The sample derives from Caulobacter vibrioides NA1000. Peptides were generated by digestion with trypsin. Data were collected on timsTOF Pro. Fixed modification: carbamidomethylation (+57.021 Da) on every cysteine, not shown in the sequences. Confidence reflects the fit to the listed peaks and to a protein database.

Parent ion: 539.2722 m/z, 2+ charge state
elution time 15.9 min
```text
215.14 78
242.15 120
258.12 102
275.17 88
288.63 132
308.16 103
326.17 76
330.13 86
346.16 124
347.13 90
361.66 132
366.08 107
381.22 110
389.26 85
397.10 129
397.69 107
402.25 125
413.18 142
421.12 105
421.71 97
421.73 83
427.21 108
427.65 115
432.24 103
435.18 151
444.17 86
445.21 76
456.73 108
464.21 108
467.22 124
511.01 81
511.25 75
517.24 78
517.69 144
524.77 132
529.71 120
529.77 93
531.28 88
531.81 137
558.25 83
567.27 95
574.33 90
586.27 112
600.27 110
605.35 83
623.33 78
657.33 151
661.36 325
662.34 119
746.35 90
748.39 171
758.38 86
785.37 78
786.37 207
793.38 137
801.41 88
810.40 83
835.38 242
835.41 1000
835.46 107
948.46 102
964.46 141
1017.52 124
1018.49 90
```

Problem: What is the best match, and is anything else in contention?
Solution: {"IESSSADIQK": 0.99}

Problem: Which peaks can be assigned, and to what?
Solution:
y2	275.17
y5	574.33
y6	661.36
y7	748.39
y8	835.41
y9	964.46
b8-H2O	785.37
a2	215.14

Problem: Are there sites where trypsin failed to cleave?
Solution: None present.

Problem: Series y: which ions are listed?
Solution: y2, y5, y6, y7, y8 and y9.

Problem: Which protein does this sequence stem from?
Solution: Methyl-accepting chemotaxis protein (CCNA_00626, A0A0H3C683), residues 448 to 457.